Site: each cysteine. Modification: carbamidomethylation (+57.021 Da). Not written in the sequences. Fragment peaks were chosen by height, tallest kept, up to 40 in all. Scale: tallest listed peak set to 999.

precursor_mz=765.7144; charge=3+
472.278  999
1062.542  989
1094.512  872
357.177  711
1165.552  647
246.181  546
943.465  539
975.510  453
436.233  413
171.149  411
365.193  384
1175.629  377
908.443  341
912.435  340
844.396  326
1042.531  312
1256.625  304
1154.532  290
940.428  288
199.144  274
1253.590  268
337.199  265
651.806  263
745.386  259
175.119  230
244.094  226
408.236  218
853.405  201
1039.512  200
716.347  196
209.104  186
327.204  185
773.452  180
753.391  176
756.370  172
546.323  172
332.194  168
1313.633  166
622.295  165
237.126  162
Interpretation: RTPEVTCVVVDVSHEDPEVK (0.99)
Modifications: only the fixed ones
Bonds covered: 10 of 19
Precursor neutral mass: 2294.121 Da
Order not fixed by the main ion series: R1-C7, E15-D16, P17-E18, V19-K20
Fragment matches: 472.28 [y4] | 246.18 [y2] | 943.47 [b8] | 912.44 [b16++] | 844.40 [b7] | 1042.53 [b9] | 1256.63 [b11] | 1154.53 [y10] | 940.43 [y8] | 1253.59 [y11] | 337.20 [b3-H2O] | 853.41 [y7] | 1039.51 [y9] | 716.35 [y6]

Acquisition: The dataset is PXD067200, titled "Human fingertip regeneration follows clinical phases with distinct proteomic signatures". The sample was sourced from Homo sapiens. Conditions of this sample: material: wound fluid; clinical group: fingertip amputation wound; treatment: silicone finger cap. Enzyme: trypsin. Mass spectrometer: Q Exactive HF.